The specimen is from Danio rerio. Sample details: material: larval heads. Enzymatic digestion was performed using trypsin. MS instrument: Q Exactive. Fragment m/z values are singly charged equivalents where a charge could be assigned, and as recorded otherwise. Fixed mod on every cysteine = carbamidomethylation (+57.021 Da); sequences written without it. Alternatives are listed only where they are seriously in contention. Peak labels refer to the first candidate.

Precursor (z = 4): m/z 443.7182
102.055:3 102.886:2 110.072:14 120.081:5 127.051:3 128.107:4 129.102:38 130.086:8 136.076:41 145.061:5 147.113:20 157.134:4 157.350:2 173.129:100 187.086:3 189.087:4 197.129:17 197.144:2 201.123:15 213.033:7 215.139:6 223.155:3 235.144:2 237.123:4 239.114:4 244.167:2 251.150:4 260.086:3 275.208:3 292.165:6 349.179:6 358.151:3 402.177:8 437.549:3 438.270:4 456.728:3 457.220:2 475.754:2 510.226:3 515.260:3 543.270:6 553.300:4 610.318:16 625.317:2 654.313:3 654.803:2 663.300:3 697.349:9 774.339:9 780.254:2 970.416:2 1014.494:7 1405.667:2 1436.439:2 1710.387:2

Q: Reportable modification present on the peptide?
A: No, none to report.

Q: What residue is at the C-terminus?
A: Residue: lysine (K).

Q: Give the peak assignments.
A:
147.113  y1+
275.208  y2+
438.270  y3+
553.300  y4+
610.318  y5+
697.349  y6+
349.179  y6++
457.220  y8++
654.313  y12++
201.123  b2+
129.102  y1-H2O+
130.086  y1-NH3+
173.129  a2+
127.051  SG-H2O internal
145.061  SG internal
189.087  TS internal
223.155  HI-CO internal
239.114  TH internal
251.150  HI internal
260.086  SGD internal
292.165  YK internal
402.177  YTH internal
515.260  LYTH internal
110.072  Imm-H
136.076  Imm-Y

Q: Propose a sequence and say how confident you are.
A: SLYTHISGDTSGDYKK
ID confidence: 99%